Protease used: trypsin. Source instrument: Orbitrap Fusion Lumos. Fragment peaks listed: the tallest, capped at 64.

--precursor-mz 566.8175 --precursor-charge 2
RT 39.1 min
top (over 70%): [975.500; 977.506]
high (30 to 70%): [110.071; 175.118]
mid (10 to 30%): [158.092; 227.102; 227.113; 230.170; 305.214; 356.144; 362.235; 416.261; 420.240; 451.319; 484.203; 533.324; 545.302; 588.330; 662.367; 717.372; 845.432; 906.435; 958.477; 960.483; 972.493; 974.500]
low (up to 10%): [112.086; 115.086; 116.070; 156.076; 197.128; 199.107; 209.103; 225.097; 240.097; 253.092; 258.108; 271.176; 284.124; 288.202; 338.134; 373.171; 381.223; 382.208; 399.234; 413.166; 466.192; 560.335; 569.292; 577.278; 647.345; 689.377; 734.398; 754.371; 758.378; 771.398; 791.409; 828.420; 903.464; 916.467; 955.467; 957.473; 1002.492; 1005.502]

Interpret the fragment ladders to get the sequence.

The uncharged mass of the precursor at m/z 566.8175 (2+) is 1131.620 Da.

We read the y series from the C-terminus, starting from water plus a proton (19.018):
y1 175.118: +156.100 = R
y2 288.202: +113.084 = L/I
y3 416.261: +128.059 = Q
y4 545.302: +129.041 = E
y6 771.398: +226.096 = tentatively E + P, order unknown
Subtracting the last y ion from MH+: 361.23 = G with the terminal +304.21

b ladder, read from the N-terminal end, beginning with a proton (1.007):
b1 362.235: +361.228 = G with the terminal +304.21
b3 588.330: +226.095 = tentatively E + P, order unknown
b4 717.372: +129.042 = E
b5 845.432: +128.060 = Q
Delta (MH+ - H2O - last b): 269.19 = tentatively L/I + R, order unknown

Result: [TMTpro]-G<226.095>EQLR, incomplete where a mass is shown. Any L could be I.

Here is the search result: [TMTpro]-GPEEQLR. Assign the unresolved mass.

- PE: calculated 226.095, observed 226.095
Calculated mass 1131.621 Da; observed 1131.620 Da.

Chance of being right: 99%
Annotation:
* 175.118 = y_1
* 288.202 = y_2
* 416.261 = y_3
* 545.302 = y_4
* 771.398 = y_6
* 362.235 = b_1
* 588.330 = b_3
* 717.372 = b_4
* 845.432 = b_5
* 158.092 = y_1-NH3
* 271.176 = y_2-NH3
* 399.234 = y_3-NH3
* 754.371 = y_6-NH3
* 560.335 = a_3
* 689.377 = a_4
* 338.134 = int. PEE-H2O
* 356.144 = int. PEE
* 484.203 = int. PEEQ
* 112.086 = imm. R-NH3
* 305.214 = whole tag